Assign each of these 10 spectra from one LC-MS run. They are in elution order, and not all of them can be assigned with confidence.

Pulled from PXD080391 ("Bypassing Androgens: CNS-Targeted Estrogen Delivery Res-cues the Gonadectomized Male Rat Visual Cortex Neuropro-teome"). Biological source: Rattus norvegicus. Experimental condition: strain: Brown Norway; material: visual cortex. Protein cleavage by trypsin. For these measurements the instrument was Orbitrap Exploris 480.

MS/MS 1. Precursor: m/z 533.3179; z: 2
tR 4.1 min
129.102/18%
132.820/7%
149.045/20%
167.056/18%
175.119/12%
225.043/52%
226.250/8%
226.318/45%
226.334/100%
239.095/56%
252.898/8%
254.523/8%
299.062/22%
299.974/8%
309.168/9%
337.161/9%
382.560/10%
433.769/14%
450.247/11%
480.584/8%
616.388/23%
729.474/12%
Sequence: AGAHLKGGAKR
How sure: high
Calculated mass: 1064.6203 Da; Bond coverage: 4 of 10
Annotated peaks:
175.12: y1
309.17: a4
337.16: b4
433.77: y8++
450.25: b5
616.39: y6
729.47: y7

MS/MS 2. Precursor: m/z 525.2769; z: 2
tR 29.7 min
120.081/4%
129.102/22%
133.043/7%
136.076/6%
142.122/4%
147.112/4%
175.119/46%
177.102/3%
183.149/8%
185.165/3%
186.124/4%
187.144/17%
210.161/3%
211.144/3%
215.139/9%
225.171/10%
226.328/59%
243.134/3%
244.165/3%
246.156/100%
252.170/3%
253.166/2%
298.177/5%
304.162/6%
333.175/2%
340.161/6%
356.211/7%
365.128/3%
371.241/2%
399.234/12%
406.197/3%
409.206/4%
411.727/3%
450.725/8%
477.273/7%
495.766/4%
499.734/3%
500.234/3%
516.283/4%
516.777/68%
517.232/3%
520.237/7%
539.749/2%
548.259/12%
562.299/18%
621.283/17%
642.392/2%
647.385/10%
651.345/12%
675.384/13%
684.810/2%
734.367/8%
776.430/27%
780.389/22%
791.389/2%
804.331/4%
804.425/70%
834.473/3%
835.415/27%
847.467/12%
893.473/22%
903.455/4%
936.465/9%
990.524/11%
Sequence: ITTLTSEER
How sure: very high
Calculated mass: 1048.5401 Da; Bond coverage: 7 of 8; Organism: Rattus norvegicus
Annotated peaks:
175.12: y1
187.14: a2
215.14: b2
298.18: b3-H2O
304.16: y2
409.21: y7-H2O++
520.24: y4
621.28: y5
734.37: y6
835.42: y7
936.47: y8
Further peaks fit a co-eluting peptide: RIEYIEAR/2 at m/z 525.29, with y2 246.16, b3 399.23, b4 562.30, y5 651.35, b5 675.38, y6 780.39, b6 804.43, y7 893.47

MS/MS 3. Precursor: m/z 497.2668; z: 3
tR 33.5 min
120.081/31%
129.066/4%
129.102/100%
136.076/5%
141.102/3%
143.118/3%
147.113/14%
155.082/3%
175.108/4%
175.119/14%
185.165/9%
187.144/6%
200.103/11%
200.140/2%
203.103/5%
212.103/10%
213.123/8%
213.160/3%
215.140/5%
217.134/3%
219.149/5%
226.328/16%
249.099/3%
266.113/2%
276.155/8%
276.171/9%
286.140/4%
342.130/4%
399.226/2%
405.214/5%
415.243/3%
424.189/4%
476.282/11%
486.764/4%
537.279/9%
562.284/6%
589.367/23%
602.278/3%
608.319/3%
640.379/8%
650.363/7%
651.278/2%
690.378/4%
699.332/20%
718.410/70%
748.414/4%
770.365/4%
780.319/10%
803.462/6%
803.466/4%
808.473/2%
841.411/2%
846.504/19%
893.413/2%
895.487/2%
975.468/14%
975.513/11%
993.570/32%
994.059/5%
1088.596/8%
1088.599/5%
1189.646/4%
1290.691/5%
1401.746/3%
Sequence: AQTTLGDLKQSAEK
How sure: high
Calculated mass: 1488.7784 Da; Bond coverage: 9 of 13; Organism: Rattus norvegicus
Annotated peaks:
129.10: y1-H2O
147.11: y1
200.10: b2
276.16: y2
562.28: y5
690.38: y6
803.46: y7
975.51: y9
1088.60: y10
1189.65: y11
1290.69: y12
Further peaks fit a co-eluting peptide: FKELSTLR/2 at m/z 497.29, with y1 175.12, b2 276.17, b3 405.21, y4 476.28, y5 589.37, y6 718.41, y7 846.50

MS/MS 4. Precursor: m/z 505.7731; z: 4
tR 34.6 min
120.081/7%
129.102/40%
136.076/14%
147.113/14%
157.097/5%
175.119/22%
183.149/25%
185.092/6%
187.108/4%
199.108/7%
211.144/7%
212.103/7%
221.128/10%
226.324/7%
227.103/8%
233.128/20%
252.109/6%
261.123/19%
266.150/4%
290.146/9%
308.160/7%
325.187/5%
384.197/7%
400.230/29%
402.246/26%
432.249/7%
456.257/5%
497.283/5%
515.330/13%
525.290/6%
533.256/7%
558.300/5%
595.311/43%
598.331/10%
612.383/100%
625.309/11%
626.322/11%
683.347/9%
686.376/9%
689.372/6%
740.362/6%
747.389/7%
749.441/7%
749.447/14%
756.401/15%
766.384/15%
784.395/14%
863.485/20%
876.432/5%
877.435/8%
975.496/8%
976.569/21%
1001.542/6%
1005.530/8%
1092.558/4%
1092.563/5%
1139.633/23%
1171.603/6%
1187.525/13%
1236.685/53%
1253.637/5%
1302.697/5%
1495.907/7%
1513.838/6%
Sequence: RKDPEGTPYINHPIGVAR
How sure: very high
Calculated mass: 2019.0650 Da; Bond coverage: 13 of 17; Organism: Rattus norvegicus
Annotated peaks:
129.10: int(GV-CO)
136.08: Y immonium
157.10: int(GV)
175.12: y1
183.15: int(PI-CO)
199.11: int(TP)
211.14: int(PI)
227.10: int(PE)
233.13: int(PY-CO)
252.11: int(NH)
261.12: int(PY)
400.23: b3
402.25: y4
432.25: y8++
497.28: b4
515.33: y5
598.33: a5
612.38: y6
625.31: int(PYINH)
626.32: b5
683.35: b6
689.37: y13-NH3++
749.44: y7
756.40: a7
766.38: b7-H2O
784.40: b7
863.49: y8
976.57: y9
1139.63: y10
1236.69: y11
1253.64: b11-H2O

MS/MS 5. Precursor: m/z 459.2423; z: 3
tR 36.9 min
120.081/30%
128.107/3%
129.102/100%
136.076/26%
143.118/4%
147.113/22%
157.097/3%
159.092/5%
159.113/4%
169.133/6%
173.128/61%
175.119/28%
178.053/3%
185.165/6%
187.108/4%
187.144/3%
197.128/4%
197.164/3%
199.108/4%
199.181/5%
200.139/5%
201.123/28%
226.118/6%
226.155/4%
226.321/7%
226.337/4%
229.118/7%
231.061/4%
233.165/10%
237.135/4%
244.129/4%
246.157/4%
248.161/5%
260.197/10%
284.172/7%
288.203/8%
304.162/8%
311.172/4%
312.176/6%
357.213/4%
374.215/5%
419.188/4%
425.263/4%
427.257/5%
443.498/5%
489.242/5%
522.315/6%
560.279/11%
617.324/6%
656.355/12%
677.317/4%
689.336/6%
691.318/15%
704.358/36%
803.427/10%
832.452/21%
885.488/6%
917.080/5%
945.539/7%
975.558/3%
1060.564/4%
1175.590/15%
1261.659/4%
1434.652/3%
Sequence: TVDDLKSEELAR
How sure: very high
Calculated mass: 1374.6991 Da; Bond coverage: 8 of 11; Organism: Rattus norvegicus
Annotated peaks:
173.13: a2
175.12: y1
201.12: b2
246.16: y2
357.21: int(DLK)
617.32: y5
704.36: y6
832.45: y7
945.54: y8
1060.56: y9
1175.59: y10
Further peaks fit a co-eluting peptide: DLMADAQR/2 at m/z 460.22, with b2 229.12, y3 374.22, y4 489.24, y5 560.28, y6 691.32

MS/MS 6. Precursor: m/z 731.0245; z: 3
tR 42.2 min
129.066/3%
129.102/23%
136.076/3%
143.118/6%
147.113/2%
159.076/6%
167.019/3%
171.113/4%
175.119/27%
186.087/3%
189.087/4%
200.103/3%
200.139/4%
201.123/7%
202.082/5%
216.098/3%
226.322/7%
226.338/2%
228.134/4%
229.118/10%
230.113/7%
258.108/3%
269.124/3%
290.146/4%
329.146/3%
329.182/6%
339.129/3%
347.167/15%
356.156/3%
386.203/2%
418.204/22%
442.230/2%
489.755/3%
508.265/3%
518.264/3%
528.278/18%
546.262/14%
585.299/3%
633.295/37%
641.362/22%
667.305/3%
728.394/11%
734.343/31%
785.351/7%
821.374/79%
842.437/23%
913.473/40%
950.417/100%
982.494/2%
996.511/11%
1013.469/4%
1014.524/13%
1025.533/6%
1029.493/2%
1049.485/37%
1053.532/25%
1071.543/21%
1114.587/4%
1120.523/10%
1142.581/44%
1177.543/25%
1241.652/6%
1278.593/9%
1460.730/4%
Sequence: KAEGAALSNATGAVESTSQAGDR
How sure: very high
Calculated mass: 2190.0513 Da; Bond coverage: 20 of 22; Organism: Rattus norvegicus
Annotated peaks:
129.07: int(GA)
143.12: int(AV-CO)
159.08: int(TG)
171.11: int(AV)
175.12: y1
186.09: int(NA)
189.09: int(ST)
200.10: int(QA)
200.14: b2
201.12: int(LS)
202.08: int(SN)
216.10: int(SQ)
228.13: int(GAV)
229.12: int(VE)
230.11: int(ATG)
258.11: int(AEG)
290.15: y2
329.15: int(AEGA)
329.18: b3
347.17: y3
386.20: b4
418.20: y4
528.28: b6
546.26: y5
633.30: y6
641.36: b7
728.39: b8
734.34: y7
821.37: y8
842.44: b9
913.47: b10
950.42: y9
996.51: b11-H2O
1014.52: b11
1049.49: y10
1053.53: b12-H2O
1071.54: b12
1114.59: a13
1120.52: y11
1142.58: b13
1177.54: y12
1241.65: b14
1278.59: y13

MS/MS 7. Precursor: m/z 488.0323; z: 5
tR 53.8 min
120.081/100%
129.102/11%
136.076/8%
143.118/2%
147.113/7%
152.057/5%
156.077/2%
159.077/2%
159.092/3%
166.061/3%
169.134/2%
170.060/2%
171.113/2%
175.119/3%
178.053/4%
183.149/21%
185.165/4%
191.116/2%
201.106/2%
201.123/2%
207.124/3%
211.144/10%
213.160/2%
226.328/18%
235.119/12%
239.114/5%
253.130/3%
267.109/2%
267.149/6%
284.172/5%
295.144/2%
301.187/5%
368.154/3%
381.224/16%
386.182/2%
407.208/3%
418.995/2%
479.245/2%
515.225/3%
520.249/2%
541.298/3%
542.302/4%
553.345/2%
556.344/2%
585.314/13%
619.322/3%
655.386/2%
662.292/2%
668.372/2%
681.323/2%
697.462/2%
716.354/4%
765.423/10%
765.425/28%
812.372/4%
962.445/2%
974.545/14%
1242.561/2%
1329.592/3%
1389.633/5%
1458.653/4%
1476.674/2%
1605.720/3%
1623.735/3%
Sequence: FFTHEPQDIHHFSPMGFPHK
How sure: high
Calculated mass: 2435.1270 Da; Bond coverage: 9 of 19; Organism: Rattus norvegicus
Annotated peaks:
120.08: F immonium
129.10: y1-H2O
147.11: y1
191.12: y3++
207.12: int(PH-CO)
235.12: int(PH)
239.11: int(TH)
267.11: int(HE)
267.15: a2
284.17: y2
295.14: b2
368.15: int(THE)
381.22: y3
386.18: int(FTH)
407.21: y7++
515.23: int(FTHE)
585.31: y5
662.29: b5
716.35: y6
812.37: b13++
1389.63: b11
1605.72: b13-H2O
1623.74: b13

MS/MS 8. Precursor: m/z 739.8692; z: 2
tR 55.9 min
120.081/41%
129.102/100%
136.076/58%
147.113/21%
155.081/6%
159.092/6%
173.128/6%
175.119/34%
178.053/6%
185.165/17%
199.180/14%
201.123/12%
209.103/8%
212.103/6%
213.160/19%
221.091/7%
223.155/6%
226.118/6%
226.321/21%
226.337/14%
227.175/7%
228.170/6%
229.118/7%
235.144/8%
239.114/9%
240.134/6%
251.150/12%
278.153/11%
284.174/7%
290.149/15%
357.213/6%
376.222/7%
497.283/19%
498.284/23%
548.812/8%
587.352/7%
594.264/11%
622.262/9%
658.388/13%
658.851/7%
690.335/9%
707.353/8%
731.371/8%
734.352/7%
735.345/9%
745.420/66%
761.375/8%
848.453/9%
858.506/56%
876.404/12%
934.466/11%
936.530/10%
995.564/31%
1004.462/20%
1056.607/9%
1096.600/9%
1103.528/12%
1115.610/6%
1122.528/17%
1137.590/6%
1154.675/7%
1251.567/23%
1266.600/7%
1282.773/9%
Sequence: VKEGMSIVEAMER
How sure: high
Calculated mass: 1477.7269 Da; Bond coverage: 6 of 12
Annotated peaks:
175.12: y1
228.17: b2
357.21: b3
690.34: y12++
734.35: y6
934.47: y8
1122.53: y10
1251.57: y11

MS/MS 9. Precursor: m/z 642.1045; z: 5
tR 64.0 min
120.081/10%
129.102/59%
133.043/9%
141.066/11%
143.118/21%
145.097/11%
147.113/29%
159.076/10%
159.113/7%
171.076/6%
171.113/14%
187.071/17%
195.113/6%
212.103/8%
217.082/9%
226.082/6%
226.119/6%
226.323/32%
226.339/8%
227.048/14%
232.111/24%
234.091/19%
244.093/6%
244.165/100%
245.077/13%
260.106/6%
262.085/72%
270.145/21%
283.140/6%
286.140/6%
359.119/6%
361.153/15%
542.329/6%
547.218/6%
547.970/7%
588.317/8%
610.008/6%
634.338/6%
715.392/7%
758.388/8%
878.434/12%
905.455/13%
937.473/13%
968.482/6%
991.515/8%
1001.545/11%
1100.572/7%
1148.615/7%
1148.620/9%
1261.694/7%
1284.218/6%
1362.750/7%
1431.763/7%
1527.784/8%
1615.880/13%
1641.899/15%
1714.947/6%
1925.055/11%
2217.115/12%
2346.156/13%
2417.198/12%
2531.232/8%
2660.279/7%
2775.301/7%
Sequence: TC[Carbamidomethyl]VADENAENC[Carbamidomethyl]DKSIHTLFGDKLC[Carbamidomethyl]AIPK
How sure: very high
Calculated mass: 3205.4842 Da; Bond coverage: 16 of 27; Organism: Rattus norvegicus
Annotated peaks:
120.08: F immonium
129.10: y1-H2O
133.04: C(cam) immonium
143.12: int(VA-CO)
147.11: y1
159.08: int(AD-CO)
171.11: int(VA)
187.07: int(AD)
217.08: int(DE-CO)
226.08: int(EN-H2O)
232.11: int(C[Carbamidomethyl]V-CO)
234.09: a2
244.09: int(EN)
244.17: y2
245.08: int(DE)
260.11: int(C[Carbamidomethyl]V)
262.09: b2
286.14: int(VAD)
359.12: int(DEN)
361.15: b3
547.22: b5
588.32: y5
610.01: y16+++
1001.55: y9
1148.62: y10
1261.69: y11
1362.75: y12
2217.12: y19
2346.16: y20
2417.20: y21
2531.23: y22
2660.28: y23
2775.30: y24

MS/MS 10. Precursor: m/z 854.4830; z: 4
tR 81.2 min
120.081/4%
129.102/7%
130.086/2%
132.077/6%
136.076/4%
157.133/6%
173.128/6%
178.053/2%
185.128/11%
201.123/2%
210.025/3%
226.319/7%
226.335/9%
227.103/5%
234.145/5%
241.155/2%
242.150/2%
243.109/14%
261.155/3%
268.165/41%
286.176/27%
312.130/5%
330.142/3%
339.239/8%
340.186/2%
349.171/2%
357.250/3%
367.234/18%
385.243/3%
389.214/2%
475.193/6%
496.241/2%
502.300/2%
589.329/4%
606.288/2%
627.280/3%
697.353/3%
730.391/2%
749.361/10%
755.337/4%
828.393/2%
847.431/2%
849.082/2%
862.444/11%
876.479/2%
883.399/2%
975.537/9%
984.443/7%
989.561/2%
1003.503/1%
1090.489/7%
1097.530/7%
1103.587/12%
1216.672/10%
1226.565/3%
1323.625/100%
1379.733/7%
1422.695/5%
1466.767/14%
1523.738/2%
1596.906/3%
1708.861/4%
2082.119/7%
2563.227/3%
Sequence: GVAGALRPLLQSAVPATSEPPVLDVKRPFLC[Carbamidomethyl]R
How sure: low
Annotated peaks:
120.08: F immonium
129.10: a2
1596.91: y13
2082.12: y18
Further peaks fit a co-eluting peptide: ALTVPELTQQMFDSK/2 at m/z 854.44, with b2 185.13, y2 234.15, b3 286.18, y3 349.17, b4 385.24, y4 496.24, y5 627.28, y6 755.34, y7 883.40, y8 984.44, y9 1097.53, y10 1226.57, y11 1323.63, y12 1422.70, y13 1523.74